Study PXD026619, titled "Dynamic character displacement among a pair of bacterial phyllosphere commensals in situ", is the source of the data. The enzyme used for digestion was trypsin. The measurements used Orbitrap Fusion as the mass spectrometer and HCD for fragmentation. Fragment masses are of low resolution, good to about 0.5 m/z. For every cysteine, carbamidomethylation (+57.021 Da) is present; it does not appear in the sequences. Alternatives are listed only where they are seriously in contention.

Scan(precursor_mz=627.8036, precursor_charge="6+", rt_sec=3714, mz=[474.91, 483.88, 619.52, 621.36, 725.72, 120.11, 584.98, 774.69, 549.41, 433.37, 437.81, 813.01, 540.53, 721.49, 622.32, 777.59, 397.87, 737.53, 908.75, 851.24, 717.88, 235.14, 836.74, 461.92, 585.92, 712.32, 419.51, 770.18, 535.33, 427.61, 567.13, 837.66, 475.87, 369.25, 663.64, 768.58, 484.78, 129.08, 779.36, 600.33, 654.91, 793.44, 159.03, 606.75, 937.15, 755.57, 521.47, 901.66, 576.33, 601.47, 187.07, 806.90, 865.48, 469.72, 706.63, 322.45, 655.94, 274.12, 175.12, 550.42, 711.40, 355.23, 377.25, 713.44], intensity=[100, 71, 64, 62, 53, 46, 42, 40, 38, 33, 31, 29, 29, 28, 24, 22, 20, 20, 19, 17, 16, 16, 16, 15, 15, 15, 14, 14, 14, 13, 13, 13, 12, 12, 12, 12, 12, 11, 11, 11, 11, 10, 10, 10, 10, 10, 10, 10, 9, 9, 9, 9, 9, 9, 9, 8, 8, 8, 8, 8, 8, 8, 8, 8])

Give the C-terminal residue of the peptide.
Lysine [K].

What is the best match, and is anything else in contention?
TGRDGIHGATMASADFGEDAEAKRPTVQVGDPFTEK 0.99

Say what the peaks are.
120.11 = imm F | 129.08 = y1-H2O | 159.03 = b2 | 377.25 = y3 | 397.87 = b8++ | 433.37 = b9++ | 483.88 = b10++ | 549.41 = b11++ | 584.98 = b12++ | 600.33 = b6 | 621.36 = y5 | 622.32 = y5 isotope | 706.63 = y19+++ | 721.49 = b15++ | 725.72 = y20+++ | 737.53 = b7 or y13++ | 774.69 = y21+++ | 793.44 = y7 | 813.01 = y22+++ | 865.48 = b9 | 901.66 = y16++

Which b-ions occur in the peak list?
b2, b6, b8, b9, b10, b11, b12 and b15.